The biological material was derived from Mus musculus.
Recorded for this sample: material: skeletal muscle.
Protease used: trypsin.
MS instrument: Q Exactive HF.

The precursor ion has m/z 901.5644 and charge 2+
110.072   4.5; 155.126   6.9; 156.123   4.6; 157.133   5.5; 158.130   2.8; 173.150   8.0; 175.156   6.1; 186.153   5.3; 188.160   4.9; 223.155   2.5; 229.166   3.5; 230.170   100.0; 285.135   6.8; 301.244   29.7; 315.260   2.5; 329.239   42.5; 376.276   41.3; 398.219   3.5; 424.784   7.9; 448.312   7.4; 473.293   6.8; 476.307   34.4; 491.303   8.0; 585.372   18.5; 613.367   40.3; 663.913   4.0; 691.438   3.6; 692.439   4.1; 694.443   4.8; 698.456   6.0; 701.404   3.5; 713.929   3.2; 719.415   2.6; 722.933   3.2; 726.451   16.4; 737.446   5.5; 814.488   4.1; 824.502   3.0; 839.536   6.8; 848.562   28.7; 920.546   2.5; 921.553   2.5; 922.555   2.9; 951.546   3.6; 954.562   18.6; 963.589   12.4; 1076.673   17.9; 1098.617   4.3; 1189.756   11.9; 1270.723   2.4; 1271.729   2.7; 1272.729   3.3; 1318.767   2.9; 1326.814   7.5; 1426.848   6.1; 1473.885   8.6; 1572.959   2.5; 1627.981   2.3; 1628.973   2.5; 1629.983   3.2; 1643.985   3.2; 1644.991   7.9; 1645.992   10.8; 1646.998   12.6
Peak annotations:
m/z 376.276: y1+
m/z 491.303: y2+
m/z 848.562: y3+
m/z 963.589: y4+
m/z 1076.673: y5+
m/z 1189.756: y6+
m/z 1326.814: y7+
m/z 663.913: y7++
m/z 1473.885: y8+
m/z 737.446: y8++
m/z 329.239: b1+
m/z 476.307: b2+
m/z 613.367: b3+
m/z 726.451: b4+
m/z 839.536: b5+
m/z 954.562: b6+
m/z 1426.848: b8+
m/z 713.929: b8++
m/z 473.293: y2-H2O+
m/z 301.244: a1+
m/z 448.312: a2+
m/z 585.372: a3+
m/z 698.456: a4+
m/z 285.135: internal FH
m/z 398.219: internal FHI
m/z 701.404: internal LDK[TMT6plex]D
m/z 110.072: imm H
m/z 230.170: cleaved tag
Assignment: [TMT6plex]-VFHILDK[TMT6plex]DK[TMT6plex]
Assignment confidence: 99%
Other possibilities: none
PTMs: a TMT 6/10/11-plex tag on the N-terminus, a TMT 6/10/11-plex tag on K7 and a TMT 6/10/11-plex tag on K9
Theoretical neutral mass: 1801.1070 Da
Matched intensity: 76%
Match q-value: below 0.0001
Taxon: Mus musculus
Precursor neutral mass: 1801.114 Da